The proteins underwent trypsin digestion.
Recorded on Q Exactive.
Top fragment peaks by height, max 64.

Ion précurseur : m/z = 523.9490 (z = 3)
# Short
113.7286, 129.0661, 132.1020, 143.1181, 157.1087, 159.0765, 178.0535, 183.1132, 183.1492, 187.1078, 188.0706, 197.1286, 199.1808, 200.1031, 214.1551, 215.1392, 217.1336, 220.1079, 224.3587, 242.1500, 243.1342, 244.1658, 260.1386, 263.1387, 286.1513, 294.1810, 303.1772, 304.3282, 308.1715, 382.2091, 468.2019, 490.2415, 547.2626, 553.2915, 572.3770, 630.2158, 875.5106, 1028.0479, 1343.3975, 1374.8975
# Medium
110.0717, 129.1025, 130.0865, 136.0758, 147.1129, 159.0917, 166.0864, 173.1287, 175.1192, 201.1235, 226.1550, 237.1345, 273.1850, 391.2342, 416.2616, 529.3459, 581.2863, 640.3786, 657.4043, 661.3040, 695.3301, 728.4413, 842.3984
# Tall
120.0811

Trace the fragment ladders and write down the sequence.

A neutral mass of 1568.825 Da follows from the precursor at m/z 523.9490 with charge 3+.

From the C-terminus, the y series, with water plus one proton (19.018) as its origin:
y1 175.1192: +156.1014 = R
y2 303.1772: +128.0580 = Q
y3 416.2616: +113.0844 = L/I
y4 529.3459: +113.0843 = L/I
y5 657.4043: +128.0584 = Q
y6 728.4413: +71.0370 = A
y7 875.5106: +147.0693 = F
Gap between the last y ion and the whole peptide (MH+): 694.32 = a gap that this step does not resolve

b series, reading in from the N-terminus, initial value a proton (1.007):
b2 237.1345: +236.1272 = a gap consistent with H + V
b3 308.1715: +71.0370 = A
b 468.2019: +160.0304 = possibly C(+57.02)
b 581.2863: +113.0844 = L/I
b 695.3301: +114.0438 = N
b 842.3984: +147.0683 = F

Reading, N- to C-terminus: (236.1272 Da)A(160.0304 Da)LNFAQLLQR (unresolved stretches are given as masses). Any L could be I.

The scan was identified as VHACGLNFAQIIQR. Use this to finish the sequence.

The gap of 236.1272 is VH, calculated 236.127.
The gap of 160.0304 is CG, calculated 160.031.
Its calculated mass is 1568.825 Da, and the precursor gives 1568.825.

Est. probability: 99%
Fragment annotation: imm. H at 110.07, imm. F at 120.08, y1-H2O at 157.11, y1 at 175.12, int AQ at 200.10, int QI-CO at 214.16, b2 at 237.13, int QI at 242.15, y2-NH3 at 286.15, y2 at 303.18, b3 at 308.17, y3 at 416.26, b5 at 468.20, y4 at 529.35, a6 at 553.29, b6 at 581.29, y5-NH3 at 640.38, y5 at 657.40, b7 at 695.33, y6 at 728.44, b8 at 842.40, y7 at 875.51